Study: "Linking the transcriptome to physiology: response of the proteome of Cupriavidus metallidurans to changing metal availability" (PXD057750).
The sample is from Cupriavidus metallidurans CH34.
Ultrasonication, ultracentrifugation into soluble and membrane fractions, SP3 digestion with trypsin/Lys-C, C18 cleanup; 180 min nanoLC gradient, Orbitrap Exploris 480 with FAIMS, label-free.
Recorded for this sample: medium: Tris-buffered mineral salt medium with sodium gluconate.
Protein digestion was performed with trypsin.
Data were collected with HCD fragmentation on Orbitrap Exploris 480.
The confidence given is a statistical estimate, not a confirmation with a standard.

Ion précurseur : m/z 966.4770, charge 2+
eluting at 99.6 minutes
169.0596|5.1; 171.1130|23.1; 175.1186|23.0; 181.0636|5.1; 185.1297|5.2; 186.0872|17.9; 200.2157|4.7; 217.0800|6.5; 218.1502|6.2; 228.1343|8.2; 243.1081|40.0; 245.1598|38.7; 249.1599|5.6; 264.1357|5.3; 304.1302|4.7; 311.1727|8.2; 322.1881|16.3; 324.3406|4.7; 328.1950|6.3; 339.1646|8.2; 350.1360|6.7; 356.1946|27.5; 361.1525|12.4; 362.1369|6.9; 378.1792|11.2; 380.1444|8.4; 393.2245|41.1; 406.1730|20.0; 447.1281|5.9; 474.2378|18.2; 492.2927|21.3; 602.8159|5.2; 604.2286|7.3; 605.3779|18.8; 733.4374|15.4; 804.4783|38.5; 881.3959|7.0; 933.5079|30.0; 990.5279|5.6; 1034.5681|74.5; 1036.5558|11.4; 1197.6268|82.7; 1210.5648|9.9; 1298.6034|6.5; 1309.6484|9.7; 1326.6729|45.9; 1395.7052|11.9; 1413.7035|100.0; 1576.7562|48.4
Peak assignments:
| m/z | ion |
|---|---|
| 1413.7035 | y12 |
| 1197.6268 | y10 |
| 1034.5681 | y9 |
| 1576.7562 | y13 |
| 1326.6729 | y11 |
| 393.2245 | y3 |
| 243.1081 | int GGQ |
| 804.4783 | y7 |
| 933.5079 | y8 |
| 356.1946 | b4 |
| 171.1130 | b2 |
| 175.1186 | y1 |
| 492.2927 | y4 |
| 406.1730 | int GGQY |
| 605.3779 | y5 |
| 186.0872 | int GQ |
| 322.1881 | y2 |
| 733.4374 | y6 |
| 1395.7052 | y12-H2O |
| 1309.6484 | y11-NH3 |
| 380.1444 | int YSE |
| 228.1343 | b3 |
| 339.1646 | b4-NH3 |
| 362.1369 | int YSE-H2O |
| 217.0800 | int SE |
Best match: IGGQYSEYTEAQLVAFR (0.99)
Modified residues: none; Monoisotopic mass: 1930.9425 Da; Share of listed intensity explained: 78%; Bond coverage: 15 of 16; Taxon: Cupriavidus metallidurans